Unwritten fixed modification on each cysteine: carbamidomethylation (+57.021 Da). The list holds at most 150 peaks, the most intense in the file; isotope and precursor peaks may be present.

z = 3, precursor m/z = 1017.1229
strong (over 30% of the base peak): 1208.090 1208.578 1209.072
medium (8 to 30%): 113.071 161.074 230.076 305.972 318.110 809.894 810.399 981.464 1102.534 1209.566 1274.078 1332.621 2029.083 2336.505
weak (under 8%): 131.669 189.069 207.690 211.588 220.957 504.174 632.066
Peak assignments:
| m/z | ion |
|---|---|
| 809.894 | y13++ |
| 1208.090 | y20++ |
| 189.069 | b2 +GM |
| 318.110 | b3 +E |
| 504.174 | b5 +AD |
| 161.074 | a2 |
| 810.399 | y13++ 13C |
Potential peptides:
* GMEADMPDEINIDELLELESEEERSR (uncertain)
Neutral mass: 3048.347 Da

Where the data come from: Material from Homo sapiens was analysed. Recorded for this sample: run type: fraction series; material: kidney cortex biopsy, pooled; fraction: gel slice 21. Protease used: trypsin. Analysis was carried out on Q Exactive HF.